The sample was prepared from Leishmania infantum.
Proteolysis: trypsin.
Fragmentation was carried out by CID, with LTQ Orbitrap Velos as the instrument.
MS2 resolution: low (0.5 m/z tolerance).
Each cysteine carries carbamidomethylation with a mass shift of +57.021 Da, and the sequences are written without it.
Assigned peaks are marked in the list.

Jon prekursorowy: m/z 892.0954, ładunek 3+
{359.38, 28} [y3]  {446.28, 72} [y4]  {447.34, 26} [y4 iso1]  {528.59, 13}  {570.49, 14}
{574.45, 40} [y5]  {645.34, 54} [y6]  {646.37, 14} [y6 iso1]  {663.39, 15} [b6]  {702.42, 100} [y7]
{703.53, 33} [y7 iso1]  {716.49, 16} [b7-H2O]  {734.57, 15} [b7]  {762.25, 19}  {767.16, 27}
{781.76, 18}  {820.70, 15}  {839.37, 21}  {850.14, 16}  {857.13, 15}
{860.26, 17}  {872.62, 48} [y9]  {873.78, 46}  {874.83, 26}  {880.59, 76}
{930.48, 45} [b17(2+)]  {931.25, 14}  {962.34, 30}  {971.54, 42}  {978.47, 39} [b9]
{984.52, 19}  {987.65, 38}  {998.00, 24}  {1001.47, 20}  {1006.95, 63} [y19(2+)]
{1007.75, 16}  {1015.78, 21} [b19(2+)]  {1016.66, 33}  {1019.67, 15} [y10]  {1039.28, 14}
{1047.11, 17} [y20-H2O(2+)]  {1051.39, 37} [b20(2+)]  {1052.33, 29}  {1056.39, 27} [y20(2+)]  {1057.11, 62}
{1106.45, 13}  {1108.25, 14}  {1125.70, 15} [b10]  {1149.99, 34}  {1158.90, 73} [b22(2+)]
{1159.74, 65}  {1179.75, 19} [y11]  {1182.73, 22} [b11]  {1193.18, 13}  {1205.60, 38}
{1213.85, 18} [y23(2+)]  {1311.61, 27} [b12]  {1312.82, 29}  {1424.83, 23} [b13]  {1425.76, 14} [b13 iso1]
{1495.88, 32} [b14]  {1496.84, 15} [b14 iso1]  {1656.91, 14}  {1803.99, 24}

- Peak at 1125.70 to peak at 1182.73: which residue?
  A difference of 57.03 is observed; it matches glycine (G), residue mass 57.02.

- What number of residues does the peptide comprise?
  The peptide has 25 residues.

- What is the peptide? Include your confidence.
  TFTDVVADEFGELACFGLGAQSPSR
Match confidence: very likely, 90%
Other possibilities: none close

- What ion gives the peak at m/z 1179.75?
  The peak at m/z 1179.75 is the ion y11, which here means the last 11 residues (CFGLGAQSPSR), charge 1+.